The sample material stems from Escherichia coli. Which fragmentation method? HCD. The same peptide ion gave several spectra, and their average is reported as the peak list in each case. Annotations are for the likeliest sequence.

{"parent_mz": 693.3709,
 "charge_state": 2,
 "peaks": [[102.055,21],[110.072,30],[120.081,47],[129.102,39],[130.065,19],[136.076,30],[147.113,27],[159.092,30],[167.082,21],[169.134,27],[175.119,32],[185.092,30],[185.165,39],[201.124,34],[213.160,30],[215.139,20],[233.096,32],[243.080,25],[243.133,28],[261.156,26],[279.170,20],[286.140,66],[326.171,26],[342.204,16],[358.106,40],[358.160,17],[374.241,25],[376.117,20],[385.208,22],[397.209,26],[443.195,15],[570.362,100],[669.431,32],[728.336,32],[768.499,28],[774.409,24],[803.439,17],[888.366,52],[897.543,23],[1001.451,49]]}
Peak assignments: 147.113 is y1 +K, 261.156 is y2 +N, 374.241 is y3 +L, 570.362 is y5 +PV, 669.431 is y6 +V, 768.499 is y7 +V, 897.543 is y8 +E, 376.117 is b3 +EMD, 129.102 is y1-H2O, 243.080 is b2-H2O, 358.106 is b3-H2O, 102.055 is a1, 233.096 is a2, 342.204 is internal-LEV, 358.160 is internal-DLE
Rank 1: EMDLEVVPVLNK (secure, 99%)
Mods: none
Molecular formula: C61H104N14O20S
Bond coverage: 8 of 11
Order taken from the database: E1-D3, P8-V9